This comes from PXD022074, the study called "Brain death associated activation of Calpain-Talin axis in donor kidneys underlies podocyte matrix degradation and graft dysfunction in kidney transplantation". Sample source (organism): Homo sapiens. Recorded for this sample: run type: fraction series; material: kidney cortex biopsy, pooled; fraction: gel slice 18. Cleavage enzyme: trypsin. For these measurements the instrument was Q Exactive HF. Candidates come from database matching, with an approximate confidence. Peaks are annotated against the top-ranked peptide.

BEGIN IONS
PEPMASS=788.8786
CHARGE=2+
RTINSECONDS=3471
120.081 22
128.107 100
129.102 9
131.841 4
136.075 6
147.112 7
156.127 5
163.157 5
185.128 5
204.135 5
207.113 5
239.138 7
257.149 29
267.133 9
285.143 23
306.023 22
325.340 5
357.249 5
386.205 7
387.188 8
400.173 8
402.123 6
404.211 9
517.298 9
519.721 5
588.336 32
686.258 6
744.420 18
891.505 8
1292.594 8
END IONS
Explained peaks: 120.08 is immonium F, 128.11 is a1, 129.10 is y1-H2O, 147.11 is y1, 185.13 is int(AI), 257.15 is a2, 267.13 is b2-H2O, 285.14 is b2, 386.21 is y3-H2O, 387.19 is y3-NH3, 400.17 is b3, 402.12 is int(DGND), 404.21 is y3, 517.30 is y4, 588.34 is y5, 686.26 is b6, 744.42 is y7, 891.51 is y8, 1292.59 is y12
Candidate: [Acetyl]-IEDGNDFGVAIQEK (strong, 85%); another sequence or form (very weak, 15%)
Modifications: acetylation on the N-terminus
Formula: C68H105N17O26
Precursor mass error: +0.6 ppm
Intensity explained: 81%
Taxon: Homo sapiens
Order not fixed by the main ion series: I1-E2, G4-D6, G8-V9, Q12-E13